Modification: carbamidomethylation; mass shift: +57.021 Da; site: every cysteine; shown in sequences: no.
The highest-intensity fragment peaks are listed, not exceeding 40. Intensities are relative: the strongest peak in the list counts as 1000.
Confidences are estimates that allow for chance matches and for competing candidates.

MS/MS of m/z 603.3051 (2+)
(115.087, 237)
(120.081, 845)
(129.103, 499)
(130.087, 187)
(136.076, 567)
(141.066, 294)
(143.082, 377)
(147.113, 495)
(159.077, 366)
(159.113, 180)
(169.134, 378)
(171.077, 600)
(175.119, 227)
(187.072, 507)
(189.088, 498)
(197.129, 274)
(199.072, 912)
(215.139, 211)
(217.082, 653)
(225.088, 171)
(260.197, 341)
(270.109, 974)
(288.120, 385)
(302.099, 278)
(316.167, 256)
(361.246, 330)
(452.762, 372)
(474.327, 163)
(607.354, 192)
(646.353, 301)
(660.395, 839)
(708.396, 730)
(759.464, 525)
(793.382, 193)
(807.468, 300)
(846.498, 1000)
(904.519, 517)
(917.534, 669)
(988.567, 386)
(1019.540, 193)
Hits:
1. ADDPVTFAELK 99%
PTMs: none | Explained intensity: 33% | Cleavages seen: 7 of 10 | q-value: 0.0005 | From protein: Chlorophyll a-b binding protein 3, chloroplastic (LHCB3, Q9S7M0) | Residues: 200-210 | Taxon: Arabidopsis thaliana | Observed mass: 1204.596 Da | Peptide ends: one end was not made by the enzyme | Order not fixed by the main ion series: A1-D2, F7-E9
Marked peaks: immonium F 120.08, y1-H2O 129.10, y1-NH3 130.09, y1 147.11, a2 159.08, b2 187.07, y2 260.20, b3 302.10, y8++ 452.76, y5 607.35, y6 708.40, y7 807.47, y8 904.52, y9 1019.54

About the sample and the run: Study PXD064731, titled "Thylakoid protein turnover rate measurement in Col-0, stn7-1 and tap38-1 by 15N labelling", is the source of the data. Taxonomy: Arabidopsis thaliana. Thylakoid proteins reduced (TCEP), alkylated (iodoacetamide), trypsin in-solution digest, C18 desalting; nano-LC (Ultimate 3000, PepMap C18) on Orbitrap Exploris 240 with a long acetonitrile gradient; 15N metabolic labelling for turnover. Recorded for this sample: strain: Col-0; genotype: wild type; treatment: 15N metabolic labelling. Proteins were subjected to digestion with trypsin. Run on Orbitrap Exploris 240, fragmented with HCD.